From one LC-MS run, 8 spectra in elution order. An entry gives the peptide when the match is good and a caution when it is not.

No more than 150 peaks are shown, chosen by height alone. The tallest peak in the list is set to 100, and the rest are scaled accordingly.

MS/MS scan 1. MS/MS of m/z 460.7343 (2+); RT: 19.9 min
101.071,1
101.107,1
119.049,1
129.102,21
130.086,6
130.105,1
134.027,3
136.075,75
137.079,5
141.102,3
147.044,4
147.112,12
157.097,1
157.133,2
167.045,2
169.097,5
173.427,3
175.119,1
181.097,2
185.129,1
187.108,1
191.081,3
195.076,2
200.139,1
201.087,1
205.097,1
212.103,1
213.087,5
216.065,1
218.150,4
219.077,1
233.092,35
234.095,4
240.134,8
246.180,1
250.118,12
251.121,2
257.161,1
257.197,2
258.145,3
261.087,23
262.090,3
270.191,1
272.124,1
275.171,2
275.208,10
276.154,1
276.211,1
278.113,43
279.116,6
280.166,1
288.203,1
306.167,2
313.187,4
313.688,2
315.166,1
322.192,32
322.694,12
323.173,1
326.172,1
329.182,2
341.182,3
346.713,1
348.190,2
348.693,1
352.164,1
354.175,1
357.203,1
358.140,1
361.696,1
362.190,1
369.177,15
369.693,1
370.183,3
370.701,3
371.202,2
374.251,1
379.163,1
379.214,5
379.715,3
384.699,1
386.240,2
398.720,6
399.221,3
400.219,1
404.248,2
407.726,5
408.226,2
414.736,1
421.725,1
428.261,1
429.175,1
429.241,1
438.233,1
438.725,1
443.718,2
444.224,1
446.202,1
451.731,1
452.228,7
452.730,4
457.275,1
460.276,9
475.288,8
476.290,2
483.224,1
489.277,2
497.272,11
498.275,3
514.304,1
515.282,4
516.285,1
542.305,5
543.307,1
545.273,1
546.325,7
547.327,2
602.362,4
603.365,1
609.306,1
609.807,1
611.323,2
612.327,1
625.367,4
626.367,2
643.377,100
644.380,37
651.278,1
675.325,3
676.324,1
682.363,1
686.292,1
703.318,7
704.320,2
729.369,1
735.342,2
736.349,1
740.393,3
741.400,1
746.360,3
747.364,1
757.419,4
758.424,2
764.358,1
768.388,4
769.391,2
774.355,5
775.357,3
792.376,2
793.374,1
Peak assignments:
- y1-H2O, 129.102
- y1, 147.112
- b6, 703.318
- y1-NH3, 130.086
- b5, 542.305
- b7, 774.355
- y2, 218.150
- a7, 746.360
- a6, 675.325
- b7 13C, 775.357
- b6 13C, 704.320
- b5 13C, 543.307
- a7 13C, 747.364
- precursor-H2O^2, 451.731
- y1-H2O 13C, 130.105
- y2-H2O, 200.139
- b2, 270.191
- a6 13C, 676.324
- b6-NH3, 686.292
- imm. K, 101.107
- b4, 428.261
- b6^2, 352.164
- y3, 379.163
- y6, 651.278
- y7, 764.358
Match: RITGNC[+58.0055]AK (90%)
Probable co-eluting peptide: YNPAAEKK/2 at m/z 460.75, with y2 275.208, b2 278.113, y3 404.248, b4 446.202, y4 475.288, y5 546.325, y6 643.377, y7 757.419

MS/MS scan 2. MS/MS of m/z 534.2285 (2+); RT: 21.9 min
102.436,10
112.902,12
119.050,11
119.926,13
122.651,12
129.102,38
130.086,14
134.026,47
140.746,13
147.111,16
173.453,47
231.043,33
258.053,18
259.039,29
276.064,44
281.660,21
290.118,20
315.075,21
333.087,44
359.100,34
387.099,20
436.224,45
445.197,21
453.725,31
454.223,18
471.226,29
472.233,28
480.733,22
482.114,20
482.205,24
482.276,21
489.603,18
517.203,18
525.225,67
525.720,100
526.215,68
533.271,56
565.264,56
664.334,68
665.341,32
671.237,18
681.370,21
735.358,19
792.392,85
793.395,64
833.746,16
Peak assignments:
- precursor-NH3^2, 525.720
- y7, 792.392
- y5, 664.334
- precursor-H2O^2, 525.225
- y7 13C, 793.395
- y4, 565.264
- a1, 134.026
- y3, 436.224
- b3, 333.087
- b2, 276.064
- y1-H2O, 129.102
- y5 13C, 665.341
- y8^2, 453.725
- b2-NH3, 259.039
- b3-H2O, 315.075
- C[+58.0055]K internal, 290.118
- b4-NH3, 387.099
- y6, 735.358
- b2-H2O, 258.053
- y8^2 13C, 454.223
- y1, 147.111
- y1-NH3, 130.086
Match: C[+58.0055]NGAVEC[+58.0055]KK (90%)
Taxon: [Clostridium] asparagiforme

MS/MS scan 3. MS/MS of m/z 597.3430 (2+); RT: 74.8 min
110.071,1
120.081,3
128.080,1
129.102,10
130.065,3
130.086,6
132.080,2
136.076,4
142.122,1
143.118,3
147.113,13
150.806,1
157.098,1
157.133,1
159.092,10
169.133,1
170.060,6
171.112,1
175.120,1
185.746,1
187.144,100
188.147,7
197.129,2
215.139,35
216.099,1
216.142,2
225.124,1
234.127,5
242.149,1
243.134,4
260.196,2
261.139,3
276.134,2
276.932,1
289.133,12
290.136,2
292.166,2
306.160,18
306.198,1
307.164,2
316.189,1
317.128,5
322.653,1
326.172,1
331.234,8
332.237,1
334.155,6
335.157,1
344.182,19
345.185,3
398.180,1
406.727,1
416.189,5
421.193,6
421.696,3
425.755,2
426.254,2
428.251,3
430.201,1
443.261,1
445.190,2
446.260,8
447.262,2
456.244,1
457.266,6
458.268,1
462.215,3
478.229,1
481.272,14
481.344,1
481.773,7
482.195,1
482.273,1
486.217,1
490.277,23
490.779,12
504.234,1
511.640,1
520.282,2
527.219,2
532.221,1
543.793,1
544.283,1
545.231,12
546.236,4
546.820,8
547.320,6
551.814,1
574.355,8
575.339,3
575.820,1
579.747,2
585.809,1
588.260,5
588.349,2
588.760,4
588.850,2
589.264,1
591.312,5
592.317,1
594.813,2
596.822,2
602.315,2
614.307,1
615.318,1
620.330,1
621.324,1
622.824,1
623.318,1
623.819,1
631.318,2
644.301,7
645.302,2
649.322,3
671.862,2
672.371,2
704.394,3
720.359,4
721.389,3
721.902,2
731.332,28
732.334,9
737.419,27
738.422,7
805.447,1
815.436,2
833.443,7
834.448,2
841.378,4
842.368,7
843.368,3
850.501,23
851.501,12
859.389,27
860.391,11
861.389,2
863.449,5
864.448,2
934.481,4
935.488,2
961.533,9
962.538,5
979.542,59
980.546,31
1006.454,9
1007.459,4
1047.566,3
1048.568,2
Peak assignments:
- a2, 187.144
- y8, 979.542
- b2, 215.139
- y8 13C, 980.546
- y6, 737.419
- y8^2, 490.277
- y7, 850.501
- b3, 344.182
- y8-H2O^2, 481.272
- y1, 147.113
- y7 13C, 851.501
- y8^2 13C, 490.779
- y1-H2O, 129.102
- y8-H2O, 961.533
- y9^2, 546.820
- y5, 574.355
- y3, 331.234
- y4, 446.260
- y8-H2O^2 13C, 481.773
- y6 13C, 738.422
- a2 13C, 188.147
- y9^2 13C, 547.320
- y1-NH3, 130.086
- b4, 457.266
- b7, 863.449
- y8-H2O 13C, 962.538
- b8, 934.481
- imm. Y, 136.076
- IE internal, 243.134
- b9, 1047.566
- y4-H2O, 428.251
- b3 13C, 345.185
- y2, 260.196
- y7^2, 425.755
- b8 13C, 935.488
- b2-H2O, 197.129
- b7 13C, 864.448
- b9 13C, 1048.568
- YK internal, 292.166
- b5-H2O, 602.315
- b2 13C, 216.142
- y4 13C, 447.262
- y7^2 13C, 426.254
- y3 13C, 332.237
- b5, 620.330
- b4 13C, 458.268
- y8-H2O^2 13C2, 482.273
- IE-H2O internal, 225.124
- b3-H2O, 326.172
- YKDA internal, 478.229
- a3, 316.189
Match: TIELYKDALK (99%)
Cleavages seen: 9 of 9 | Taxon: [Clostridium] asparagiforme | Residues the ladder does not order: none

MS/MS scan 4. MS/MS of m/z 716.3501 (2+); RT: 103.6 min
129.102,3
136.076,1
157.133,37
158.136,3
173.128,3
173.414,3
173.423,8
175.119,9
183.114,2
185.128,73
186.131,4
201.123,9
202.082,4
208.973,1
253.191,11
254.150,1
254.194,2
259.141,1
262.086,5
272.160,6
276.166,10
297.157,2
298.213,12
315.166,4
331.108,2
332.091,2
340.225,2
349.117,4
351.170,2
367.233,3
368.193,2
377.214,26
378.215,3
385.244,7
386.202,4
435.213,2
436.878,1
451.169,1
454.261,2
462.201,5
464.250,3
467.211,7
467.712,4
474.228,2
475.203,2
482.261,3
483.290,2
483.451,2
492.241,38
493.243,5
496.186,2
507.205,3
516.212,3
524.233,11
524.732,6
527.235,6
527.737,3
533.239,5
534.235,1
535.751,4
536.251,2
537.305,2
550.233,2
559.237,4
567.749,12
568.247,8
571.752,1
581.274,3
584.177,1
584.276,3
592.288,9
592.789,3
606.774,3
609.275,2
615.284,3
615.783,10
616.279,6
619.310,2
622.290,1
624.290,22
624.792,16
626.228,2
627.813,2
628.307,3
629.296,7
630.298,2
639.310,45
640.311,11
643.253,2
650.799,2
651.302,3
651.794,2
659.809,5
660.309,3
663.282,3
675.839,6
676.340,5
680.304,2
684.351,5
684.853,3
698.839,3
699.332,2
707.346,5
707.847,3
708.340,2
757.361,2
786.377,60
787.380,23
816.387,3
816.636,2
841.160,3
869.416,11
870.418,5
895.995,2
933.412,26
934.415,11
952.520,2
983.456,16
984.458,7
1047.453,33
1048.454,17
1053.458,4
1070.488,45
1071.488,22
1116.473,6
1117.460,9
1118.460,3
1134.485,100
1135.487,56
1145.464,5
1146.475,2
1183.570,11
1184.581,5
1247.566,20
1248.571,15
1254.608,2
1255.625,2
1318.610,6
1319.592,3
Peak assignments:
- y9, 1134.485
- b2, 185.128
- y6, 786.377
- y9 13C, 1135.487
- y5, 639.310
- y9-CH4SO, 1070.488
- y4, 492.241
- a2, 157.133
- y8, 1047.453
- y7, 933.412
- y3, 377.214
- y6 13C, 787.380
- y10^2, 624.290
- y9-CH4SO 13C, 1071.488
- y10, 1247.566
- y8 13C, 1048.454
- y10^2 13C, 624.792
- y8-CH4SO, 983.456
- y10 13C, 1248.571
- y9^2, 567.749
- b3, 298.213
- y8^2, 524.233
- y10-CH4SO, 1183.570
- y7-CH4SO, 869.416
- y5 13C, 640.311
- y7 13C, 934.415
- y2, 276.166
- y9-NH3, 1117.460
- IS internal, 201.123
- y1, 175.119
- y10-CH4SO^2, 592.288
- y9^2 13C, 568.247
- b6-NH3, 629.296
- y8-CH4SO 13C, 984.458
- y7^2, 467.211
- b4, 385.244
- y11, 1318.610
- y9-H2O, 1116.473
- AIS internal, 272.160
- y8^2 13C, 524.732
- y11^2, 659.809
- y10-CH4SO 13C, 1184.581
- NM[Oxidation] internal, 262.086
- y4 13C, 493.243
- precursor-CH4SO^2, 684.351
- precursor-H2O^2, 707.346
- y7-CH4SO 13C, 870.418
- ISNM[Oxidation] internal, 462.201
- y9-CH4SO^2, 535.751
- SN internal, 202.082
- b2 13C, 186.131
- y7^2 13C, 467.712
- SNM[Oxidation] internal, 349.117
- y9-NH3^2, 559.237
- AISN internal, 386.202
- ISN internal, 315.166
- y10-H2O^2, 615.284
- y10-CH4SO^2 13C, 592.789
- IS-CO internal, 173.128
- y11-H2O^2 13C, 651.302
- b5-NH3, 482.261
- y3 13C, 378.215
- b6-H2O, 628.307
- y9-NH3 13C, 1118.460
- b4-H2O, 367.233
- precursor-CH4SO^2 13C, 684.853
- precursor-H2O^2 13C, 707.847
- y11^2 13C, 660.309
- a2 13C, 158.136
- y11-H2O^2, 650.799
- b6-NH3 13C, 630.298
- SNM[Oxidation]F internal, 496.186
- ISN-H2O internal, 297.157
- y11-CH4SO^2, 627.813
- y11-CH4SO, 1254.608
- y4-H2O, 474.228
- y9-CH4SO^2 13C, 536.251
- SNM[Oxidation]-H2O internal, 331.108
- y7-CH4SO^2, 435.213
- IS-H2O internal, 183.114
- y2-NH3, 259.141
- AIS-H2O internal, 254.150
Match: IAISNM[Oxidation]FFDTTR (99%)
Cleavages seen: 11 of 11 | Taxon: Enterocloster citroniae | Residues the ladder does not order: none

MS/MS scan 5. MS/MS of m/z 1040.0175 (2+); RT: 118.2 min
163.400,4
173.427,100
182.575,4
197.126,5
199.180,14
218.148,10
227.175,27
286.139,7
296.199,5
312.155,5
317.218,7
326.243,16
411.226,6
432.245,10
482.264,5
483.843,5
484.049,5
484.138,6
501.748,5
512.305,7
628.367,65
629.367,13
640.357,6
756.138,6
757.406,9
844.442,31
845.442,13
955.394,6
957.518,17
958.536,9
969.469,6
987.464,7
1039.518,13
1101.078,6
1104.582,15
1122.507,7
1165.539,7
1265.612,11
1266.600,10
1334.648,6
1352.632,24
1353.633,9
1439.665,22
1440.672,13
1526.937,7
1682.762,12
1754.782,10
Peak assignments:
- y6, 628.367
- y8, 844.442
- b2, 227.175
- y12, 1352.632
- y13, 1439.665
- y9, 957.518
- b3, 326.243
- y10, 1104.582
- a2, 199.180
- y8 13C, 845.442
- y13 13C, 1440.672
- y6 13C, 629.367
- y15, 1682.762
- y11, 1265.612
- y4, 432.245
- y2, 218.148
- y7, 757.406
- y12 13C, 1353.633
- b10, 1122.507
- y3, 317.218
- VAD internal, 286.139
- b5, 512.305
- b6, 640.357
- y12-H2O, 1334.648
- PVD internal, 312.155
- PV internal, 197.126
Match: LLVADQSSC[+58.0055]FLSEPVDVAK (90%)
Taxon: Enterocloster hominis

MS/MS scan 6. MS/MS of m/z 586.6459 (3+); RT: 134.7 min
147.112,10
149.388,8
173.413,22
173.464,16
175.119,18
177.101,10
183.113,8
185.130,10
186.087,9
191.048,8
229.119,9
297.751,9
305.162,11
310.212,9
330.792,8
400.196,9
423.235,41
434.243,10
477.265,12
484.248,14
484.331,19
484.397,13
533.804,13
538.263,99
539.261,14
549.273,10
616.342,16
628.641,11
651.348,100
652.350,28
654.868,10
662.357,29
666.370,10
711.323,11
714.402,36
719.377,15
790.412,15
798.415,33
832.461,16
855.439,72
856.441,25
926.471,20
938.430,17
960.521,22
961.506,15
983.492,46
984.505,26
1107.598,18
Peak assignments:
- y5, 651.348
- y4, 538.263
- y7, 855.439
- y9, 983.492
- y3, 423.235
- y6, 798.415
- b6, 662.357
- y5 13C, 652.350
- y7 13C, 856.441
- b10, 960.521
- y8, 926.471
- b11, 1107.598
- y1, 175.119
- b8, 832.461
- y4 13C, 539.261
- y2-NH3, 305.162
- b5, 549.273
- b4, 434.243
- GAG internal, 186.087
- DL internal, 229.119
Match: GKFTDLLGAGFIDTFR (99%)
Cleavages seen: 11 of 15 | Taxon: [Clostridium] asparagiforme | Residues the ladder does not order: G1-T4, T14-F15

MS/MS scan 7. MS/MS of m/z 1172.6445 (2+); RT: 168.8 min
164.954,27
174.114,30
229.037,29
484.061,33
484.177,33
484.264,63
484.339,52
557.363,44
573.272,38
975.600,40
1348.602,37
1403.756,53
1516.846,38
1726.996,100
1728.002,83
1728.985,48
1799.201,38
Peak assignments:
- y16, 1726.996
- y16 13C, 1728.002
- y13, 1403.756
- y5, 557.363
- y9, 975.600
- y14, 1516.846
Match: FGGQDLPIIAEDLGFLTPTVLK (60%)

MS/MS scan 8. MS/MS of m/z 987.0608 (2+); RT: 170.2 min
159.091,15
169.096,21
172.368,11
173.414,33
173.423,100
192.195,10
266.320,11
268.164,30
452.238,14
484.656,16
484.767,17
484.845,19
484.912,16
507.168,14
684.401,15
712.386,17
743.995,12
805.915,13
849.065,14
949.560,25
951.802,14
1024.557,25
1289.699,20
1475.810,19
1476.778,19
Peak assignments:
- PAV internal, 268.164
- b10, 1024.557
- y9, 949.560
- b13, 1289.699
- b14, 1475.810
- b7, 712.386
- imm. W, 159.091
- y6, 684.401
Match: LGGELEIIQAPPAWPAVIV (60%)

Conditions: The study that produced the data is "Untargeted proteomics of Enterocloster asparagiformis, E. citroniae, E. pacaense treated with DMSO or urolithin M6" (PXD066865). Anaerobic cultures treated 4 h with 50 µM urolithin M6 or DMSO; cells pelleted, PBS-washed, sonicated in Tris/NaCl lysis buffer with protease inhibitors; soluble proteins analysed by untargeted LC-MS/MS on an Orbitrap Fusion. Recorded for this sample: material: cell lysate; treatment: vehicle (DMSO); time: 4 h. Digested with trypsin. Analysis was carried out on Orbitrap Fusion.